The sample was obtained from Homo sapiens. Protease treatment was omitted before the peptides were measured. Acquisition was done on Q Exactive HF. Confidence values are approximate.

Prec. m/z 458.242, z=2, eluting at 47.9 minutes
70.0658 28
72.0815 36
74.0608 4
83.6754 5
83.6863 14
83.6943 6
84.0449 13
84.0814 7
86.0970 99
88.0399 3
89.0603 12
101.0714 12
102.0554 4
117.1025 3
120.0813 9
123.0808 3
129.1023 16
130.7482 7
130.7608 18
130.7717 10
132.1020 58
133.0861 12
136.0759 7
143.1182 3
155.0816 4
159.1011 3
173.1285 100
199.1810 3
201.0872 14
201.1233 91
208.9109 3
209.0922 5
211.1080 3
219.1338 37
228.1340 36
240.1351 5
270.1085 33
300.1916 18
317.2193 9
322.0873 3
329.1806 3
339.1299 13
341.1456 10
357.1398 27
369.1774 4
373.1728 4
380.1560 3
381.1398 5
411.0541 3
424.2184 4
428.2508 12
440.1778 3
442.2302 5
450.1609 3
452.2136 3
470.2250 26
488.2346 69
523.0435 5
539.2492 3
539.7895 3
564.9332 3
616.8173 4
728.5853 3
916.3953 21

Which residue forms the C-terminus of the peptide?
Leucine or isoleucine, symbol L/I.

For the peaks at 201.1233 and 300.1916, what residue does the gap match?
Peak-to-peak difference 99.0683; matches valine (V), residue mass 99.0684.

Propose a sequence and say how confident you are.
  TVVQPGDSL [98%]

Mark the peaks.
y1+ (132.10), y2+ (219.13), y5+ (488.23), b2+ (201.12), b3+ (300.19), b4+ (428.25), y4-H2O+ (373.17), y5-H2O+ (470.23), a1+ (74.06), a2+ (173.13), internal PG (155.08), internal VQ (228.13), internal PGD (270.11), internal PGDS (357.14), Imm-P (70.07), Imm-V (72.08), Imm-Q-NH3 (84.04), Imm-L/I (86.10), Imm-D (88.04), Imm-Q (101.07)